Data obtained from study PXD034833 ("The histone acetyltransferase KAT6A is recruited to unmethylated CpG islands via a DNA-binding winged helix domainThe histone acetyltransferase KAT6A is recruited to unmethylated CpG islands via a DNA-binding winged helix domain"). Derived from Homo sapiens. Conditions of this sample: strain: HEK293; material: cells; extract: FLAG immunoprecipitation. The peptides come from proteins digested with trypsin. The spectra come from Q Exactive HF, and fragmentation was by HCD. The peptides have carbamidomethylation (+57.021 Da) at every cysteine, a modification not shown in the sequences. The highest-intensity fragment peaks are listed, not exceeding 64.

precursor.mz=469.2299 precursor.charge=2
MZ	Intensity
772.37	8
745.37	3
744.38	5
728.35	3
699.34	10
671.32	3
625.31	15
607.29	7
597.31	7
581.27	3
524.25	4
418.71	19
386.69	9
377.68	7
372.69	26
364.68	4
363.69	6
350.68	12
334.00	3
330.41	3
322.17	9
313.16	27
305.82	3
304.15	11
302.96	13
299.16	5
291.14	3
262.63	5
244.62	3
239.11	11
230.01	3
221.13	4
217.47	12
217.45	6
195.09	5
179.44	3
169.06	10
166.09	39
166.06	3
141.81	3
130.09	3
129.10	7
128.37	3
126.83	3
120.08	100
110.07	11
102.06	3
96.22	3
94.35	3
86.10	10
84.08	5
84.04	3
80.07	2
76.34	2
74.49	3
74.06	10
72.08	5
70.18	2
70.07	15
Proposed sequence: THRETFF
Posterior probability: 0.90
PTMs: none | Elemental formula: C43H60N12O12 | Precursor error: -0.1 ppm | Share of listed intensity explained: 59% | Bond coverage: 5 of 6 | Protein's organism: Homo sapiens
Ions assigned: {"166.09": "y1", "313.16": "y2", "699.34": "y5", "418.71": "y6++", "239.11": "b2", "524.25": "b4", "262.63": "b4++", "625.31": "b5", "772.37": "b6", "386.69": "b6++", "607.29": "b5-H2O", "304.15": "b5-H2O++", "377.68": "b6-H2O++", "74.06": "a1", "597.31": "a5", "744.38": "a6", "84.04": "imm. E-H2O", "102.06": "imm. E", "110.07": "imm. H", "120.08": "imm. F"}